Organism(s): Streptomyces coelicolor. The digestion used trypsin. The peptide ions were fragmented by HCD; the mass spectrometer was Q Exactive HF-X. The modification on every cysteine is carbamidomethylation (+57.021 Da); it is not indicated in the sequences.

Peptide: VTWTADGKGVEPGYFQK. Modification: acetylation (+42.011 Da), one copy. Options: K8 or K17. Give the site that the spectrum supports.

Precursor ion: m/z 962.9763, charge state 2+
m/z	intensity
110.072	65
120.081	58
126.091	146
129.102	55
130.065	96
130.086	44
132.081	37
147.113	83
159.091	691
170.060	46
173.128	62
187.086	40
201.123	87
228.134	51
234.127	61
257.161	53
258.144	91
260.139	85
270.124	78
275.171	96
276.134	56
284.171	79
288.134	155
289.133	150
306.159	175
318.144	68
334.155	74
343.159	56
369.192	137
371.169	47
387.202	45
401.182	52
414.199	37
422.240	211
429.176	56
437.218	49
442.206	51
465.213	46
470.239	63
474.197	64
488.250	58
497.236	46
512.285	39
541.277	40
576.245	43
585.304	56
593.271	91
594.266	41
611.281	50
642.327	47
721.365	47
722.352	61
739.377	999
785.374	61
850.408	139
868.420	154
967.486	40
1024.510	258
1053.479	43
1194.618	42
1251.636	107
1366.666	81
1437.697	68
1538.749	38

The modification sits at K8, so the peptide is VTWTADGK[+42.0106]GVEPGYFQK. Placement on K8 fits y3 at 422.240, y6 at 739.377 and y9 at 1024.510; placement on K17 does not.

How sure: 99%
Peak annotations:
F immonium: 120.081
K(ac)-NH3 immonium: 126.091
y1-H2O: 129.102
y1-NH3: 130.086
y1: 147.113
W immonium: 159.091
a2: 173.128
b2: 201.123
int. GK[+42.0106]: 228.134
y2-H2O: 257.161
y2-NH3: 258.144
int. TW-CO: 260.139
int. TW-H2O: 270.124
y2: 275.171
int. FQ: 276.134
int. TW: 288.134
int. PGY: 318.144
int. DGK[+42.0106]: 343.159
b3-H2O: 369.192
b3: 387.202
int. ADGK[+42.0106]: 414.199
y3: 422.240
int. PGYF: 465.213
b4-H2O: 470.239
int. WTAD: 474.197
b4: 488.250
b5-H2O: 541.277
y4: 585.304
int. PGYFQ: 593.271
y5: 642.327
y6-NH3: 722.352
y6: 739.377
y7-H2O: 850.408
y7: 868.420
y8: 967.486
y9: 1024.510
y10: 1194.618
y11: 1251.636
y12: 1366.666
y13: 1437.697
y14: 1538.749